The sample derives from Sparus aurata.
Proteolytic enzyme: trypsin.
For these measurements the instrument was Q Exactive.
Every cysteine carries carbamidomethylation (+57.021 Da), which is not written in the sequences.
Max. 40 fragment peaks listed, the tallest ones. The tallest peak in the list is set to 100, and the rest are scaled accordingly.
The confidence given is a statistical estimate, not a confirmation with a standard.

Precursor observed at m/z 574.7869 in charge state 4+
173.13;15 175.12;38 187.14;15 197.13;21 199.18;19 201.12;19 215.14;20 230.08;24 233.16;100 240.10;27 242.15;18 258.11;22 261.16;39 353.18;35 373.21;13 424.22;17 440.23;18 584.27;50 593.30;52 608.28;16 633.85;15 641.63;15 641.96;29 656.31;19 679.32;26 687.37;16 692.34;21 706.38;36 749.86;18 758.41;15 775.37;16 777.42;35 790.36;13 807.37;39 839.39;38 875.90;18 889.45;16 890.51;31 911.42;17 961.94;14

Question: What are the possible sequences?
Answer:
1) FIITAHDDGRWSLQSEAHGR [near certain, 99%]

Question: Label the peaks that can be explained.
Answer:
- 173.13: SL-CO internal
- 175.12: y1
- 187.14: IT-CO internal
- 197.13: IT-H2O internal
- 201.12: SL internal
- 215.14: IT internal
- 233.16: a2
- 242.15: LQ internal
- 261.16: b2
- 440.23: y4
- 584.27: y15+++
- 641.63: y17+++
- 641.96: y17+++ 13C
- 656.31: y6
- 679.32: y18+++
- 692.34: y12++
- 749.86: y13++
- 807.37: y14++
- 875.90: y15++
- 911.42: y16++
- 961.94: y17++

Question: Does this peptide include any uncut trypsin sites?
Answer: Count: 1. Location: after R10.